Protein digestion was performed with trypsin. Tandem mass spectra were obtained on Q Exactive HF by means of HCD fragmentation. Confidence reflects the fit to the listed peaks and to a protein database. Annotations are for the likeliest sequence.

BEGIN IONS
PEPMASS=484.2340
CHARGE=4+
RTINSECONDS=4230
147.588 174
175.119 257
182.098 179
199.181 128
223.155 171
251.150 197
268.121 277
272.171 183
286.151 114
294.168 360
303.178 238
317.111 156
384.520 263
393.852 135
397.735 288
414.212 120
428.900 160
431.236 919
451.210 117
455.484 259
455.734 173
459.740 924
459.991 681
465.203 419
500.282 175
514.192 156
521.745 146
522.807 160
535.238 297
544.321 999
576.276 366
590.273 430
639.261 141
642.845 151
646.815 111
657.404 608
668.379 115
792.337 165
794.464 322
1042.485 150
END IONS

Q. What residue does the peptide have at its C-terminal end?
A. Arginine, symbol R.

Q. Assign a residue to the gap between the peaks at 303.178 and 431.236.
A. Peak-to-peak difference 128.058; matches glutamine (Q), residue mass 128.059.

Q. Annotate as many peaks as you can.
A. b2²⁺ (147.588), y1 (175.119), b3-H3PO4²⁺ (182.098), internal HL-CO (223.155), internal HL (251.150), b5-H3PO4²⁺ (268.121), y2-NH3 (286.151), b2 (294.168), y2 (303.178), b5²⁺ (317.111), y6²⁺ (397.735), y3-NH3 (414.212), y3 (431.236), p-H3PO4⁴⁺ (459.740), p-H3PO4⁴⁺ isotope (459.991), b8-H3PO4²⁺ (465.203), b8²⁺ (514.192), b9-H3PO4²⁺ (521.745), y8²⁺ (522.807), b5-H3PO4 (535.238), y4 (544.321), b10-H3PO4²⁺ (590.273), b10²⁺ (639.261), y10-NH3²⁺ (642.845), b11-H3PO4²⁺ (646.815), y5 (657.404), b7-H3PO4 (792.337), y6 (794.464), b9-H3PO4 (1042.485)

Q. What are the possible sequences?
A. RHS[Phospho]GDQEHLHLLQQR
Match confidence: 99%